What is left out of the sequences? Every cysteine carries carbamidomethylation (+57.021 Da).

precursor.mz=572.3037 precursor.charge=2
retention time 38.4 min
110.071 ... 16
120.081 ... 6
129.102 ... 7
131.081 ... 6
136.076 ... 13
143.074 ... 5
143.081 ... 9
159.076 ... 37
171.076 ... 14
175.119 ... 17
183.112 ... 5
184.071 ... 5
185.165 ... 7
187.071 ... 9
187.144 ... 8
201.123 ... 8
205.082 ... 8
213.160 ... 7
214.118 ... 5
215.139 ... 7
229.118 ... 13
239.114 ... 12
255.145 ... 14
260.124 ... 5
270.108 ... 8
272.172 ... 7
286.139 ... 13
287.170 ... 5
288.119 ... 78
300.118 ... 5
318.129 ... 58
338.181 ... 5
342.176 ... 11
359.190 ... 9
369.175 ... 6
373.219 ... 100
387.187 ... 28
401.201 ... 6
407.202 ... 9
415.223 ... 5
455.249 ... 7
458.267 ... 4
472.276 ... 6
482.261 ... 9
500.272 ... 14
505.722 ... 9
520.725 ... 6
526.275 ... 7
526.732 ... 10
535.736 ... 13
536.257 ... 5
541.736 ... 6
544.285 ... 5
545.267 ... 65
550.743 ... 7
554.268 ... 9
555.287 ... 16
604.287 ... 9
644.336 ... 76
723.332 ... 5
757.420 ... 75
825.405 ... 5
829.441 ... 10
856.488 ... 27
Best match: TGEVLVGDPTR [0.99]
Theoretical neutral mass: 1142.5932 Da; Intensity explained: 62%; Bonds covered: 7 of 10; Organism: Phaffia rhodozyma
Ions assigned: 131.081 = a2 | 159.076 = b2 | 175.119 = y1 | 185.165 = internal VL-CO | 187.071 = internal GE | 201.123 = internal EV-CO | 213.160 = internal VL | 229.118 = internal EV | 260.124 = a3 | 270.108 = b3-H2O | 286.139 = internal GEV | 288.119 = b3 | 359.190 = a4 | 369.175 = b4-H2O | 373.219 = y3 | 387.187 = b4 | 472.276 = a5 | 482.261 = b5-H2O | 500.272 = b5 | 545.267 = y5 | 644.336 = y6 | 757.420 = y7 | 856.488 = y8

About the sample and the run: The sample analysed here came from Phaffia rhodozyma. The study asks how the E3 ubiquitin ligase PTR1 regulates carotenoid, sterol and lipid metabolism in the astaxanthin-producing yeast Xanthophyllomyces dendrorhous. Ubiquitinated peptides from wild-type strain CBS 6938 cells were compared with those from a PTR1-disrupted mutant. Recorded for this sample: strain: CBS 6938; material: cells; time: 12 h culture; extract: K-ε-GG ubiquitin remnant peptide enrichment. Proteolysis: trypsin. The instrument in this experiment was Q Exactive HF-X; ions were fragmented by HCD.